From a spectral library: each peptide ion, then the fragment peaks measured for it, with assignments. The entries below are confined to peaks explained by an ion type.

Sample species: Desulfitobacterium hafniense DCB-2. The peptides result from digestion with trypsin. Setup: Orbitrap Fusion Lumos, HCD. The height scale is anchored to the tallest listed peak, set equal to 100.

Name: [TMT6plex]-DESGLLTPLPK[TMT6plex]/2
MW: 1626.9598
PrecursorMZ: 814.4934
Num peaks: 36
183.151 3 internal PL-CO
211.146 2 internal PL
230.172 27 cleaved tag
294.184 1 internal LTP-H2O
312.194 1 internal LTP
345.200 16 b1
376.279 9 y1
446.249 9 a2
473.333 100 y2
474.244 14 b2
533.282 4 a3
561.277 10 b3
586.418 5 y3
590.304 3 a4
600.288 2 b4-H2O
618.299 34 b4
683.472 28 y4
703.389 31 a5
713.373 2 b5-H2O
731.384 55 b5
784.520 11 y5
805.489 3 parent-H2O^2
816.474 8 a6
826.458 2 b6-H2O
844.469 39 b6
897.606 4 y6
917.523 6 a7
927.507 22 b7-H2O
945.518 30 b7
1024.560 2 b8-H2O
1042.572 3 b8
1067.712 2 y8
1127.661 4 a9
1154.745 2 y9
1155.656 10 b9
1283.788 1 y10
Confidence: 99%

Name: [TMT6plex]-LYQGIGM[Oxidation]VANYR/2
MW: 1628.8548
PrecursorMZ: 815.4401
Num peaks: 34
136.076 16 Imm-Y
158.093 8 y1-NH3
175.120 25 y1
230.172 92 cleaved tag
315.262 39 a1
321.158 13 y2-NH3
338.184 8 y2
343.257 48 b1
349.153 8 internal YQG
435.202 11 y3-NH3
452.228 5 y3
478.326 15 a2
506.321 31 b2
523.266 9 y4
605.308 6 y5-NH3
606.386 11 a3
622.335 14 y5
634.381 27 b3
691.402 45 b4
705.373 4 y6-CH4SO
762.398 14 y7-CH4SO
776.492 28 a5
783.441 100 parent-CH4SO^2
804.487 20 b5
861.509 35 b6
875.479 6 y8-CH4SO
932.501 33 y9-CH4SO
944.547 27 b7-CH4SO
1008.545 5 b7
1043.617 10 b8-CH4SO
1060.560 25 y10-CH4SO
1114.653 8 b9-CH4SO
1223.624 53 y11-CH4SO
1228.696 7 b10-CH4SO
Confidence: 99%

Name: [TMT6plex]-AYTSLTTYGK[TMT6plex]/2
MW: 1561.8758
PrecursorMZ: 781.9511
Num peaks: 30
136.076 12 Imm-Y
230.171 100 cleaved tag
273.214 26 a1
301.209 47 b1
376.279 12 y1
433.300 23 y2
436.278 12 a2
464.274 25 b2
537.327 9 a3
547.311 6 b3-H2O
565.322 23 b3
596.365 21 y3
624.359 7 a4
634.343 10 b4-H2O
652.354 32 b4
697.413 18 y4
737.445 13 a5
747.429 7 b5-H2O
765.438 15 b5
798.461 14 y5
848.472 3 b6-H2O
866.487 12 b6
911.546 4 y6
939.541 3 a7
949.526 7 b7-H2O
967.534 7 b7
998.577 8 y7
1099.628 5 y8
1112.587 5 b8-H2O
1262.691 3 y9
Confidence: 99%

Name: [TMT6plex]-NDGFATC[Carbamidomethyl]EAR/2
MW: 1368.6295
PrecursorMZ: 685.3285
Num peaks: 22
102.056 9 Imm-E
120.082 16 Imm-F
133.044 17 Imm-C(cam)
158.094 18 y1-NH3
175.120 62 y1
229.131 18 y2-NH3
230.172 100 cleaved tag
246.158 61 y2
344.217 20 b1
459.244 50 b2
516.266 46 b3
635.340 28 a4
663.336 29 b4
676.814 31 parent-NH3^2
734.375 40 b5
807.426 18 a6
817.412 23 b6-H2O
835.425 18 b6
911.411 97 y8
967.459 14 a7
995.455 20 b7
1124.496 24 b8
Confidence: 99%